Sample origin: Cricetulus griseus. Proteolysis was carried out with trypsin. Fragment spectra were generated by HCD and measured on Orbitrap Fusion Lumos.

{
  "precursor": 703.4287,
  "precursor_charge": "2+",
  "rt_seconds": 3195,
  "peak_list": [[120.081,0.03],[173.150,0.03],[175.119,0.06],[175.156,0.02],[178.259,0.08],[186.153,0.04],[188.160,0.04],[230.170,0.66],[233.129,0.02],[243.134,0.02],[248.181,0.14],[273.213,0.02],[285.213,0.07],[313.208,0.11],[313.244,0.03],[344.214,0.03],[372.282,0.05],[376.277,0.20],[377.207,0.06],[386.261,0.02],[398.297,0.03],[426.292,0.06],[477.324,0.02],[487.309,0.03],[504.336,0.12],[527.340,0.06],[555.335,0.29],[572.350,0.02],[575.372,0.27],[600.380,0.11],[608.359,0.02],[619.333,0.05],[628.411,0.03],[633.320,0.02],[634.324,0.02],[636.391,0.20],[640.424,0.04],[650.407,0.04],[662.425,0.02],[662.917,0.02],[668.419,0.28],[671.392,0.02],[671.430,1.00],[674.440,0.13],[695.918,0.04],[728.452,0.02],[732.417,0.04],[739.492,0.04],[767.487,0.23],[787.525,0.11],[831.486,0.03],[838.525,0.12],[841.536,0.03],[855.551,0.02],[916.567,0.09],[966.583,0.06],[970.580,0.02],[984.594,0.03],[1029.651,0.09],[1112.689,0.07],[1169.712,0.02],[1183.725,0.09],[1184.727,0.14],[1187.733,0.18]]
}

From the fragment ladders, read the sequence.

Precursor m/z = 703.4287, charge = 2+, neutral mass = 1404.843 Da.

y ions read from the C-terminal end; the starting point is water plus a proton (19.018):
y1 376.277: +357.259 = K(+229.16)
y2 504.336: +128.059 = Q
y3 575.372: +71.036 = A
y4 674.440: +99.068 = V
y5 787.525: +113.085 = L/I
y6 916.567: +129.042 = E
y7 1029.651: +113.084 = L/I
Whole peptide (MH+) minus the last y ion: 376.20 = M(+15.99) with the terminal +229.16

Series: b; read from: N-terminus; start: a proton (1.007):
b1 377.207: +376.200 = M(+15.99) with the terminal +229.16
b3 619.333: +242.126 = perhaps E + L/I (order unknown)
b4 732.417: +113.084 = L/I
b5 831.486: +99.069 = V
Going from the last b ion to the whole peptide (MH+ minus water): 556.35 = an unread stretch

Matched to (+229.16)-M(+15.99)LELVAQK(+229.16), 1404.842 Da calc. The masses do not tell L from I, so that choice is not read from the ladders.

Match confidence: 0.99
Annotation:
  230.170 intact tag
  376.277 y1
  377.207 b1
  426.292 b2-CH4SO
  487.309 y2-NH3
  504.336 y2
  555.335 b3-CH4SO
  575.372 y3
  619.333 b3
  668.419 b4-CH4SO
  671.430 prec-CH4SO^2
  674.440 y4
  732.417 b4
  767.487 b5-CH4SO
  787.525 y5
  831.486 b5
  838.525 b6-CH4SO
  916.567 y6
  966.583 b7-CH4SO
  1029.651 y7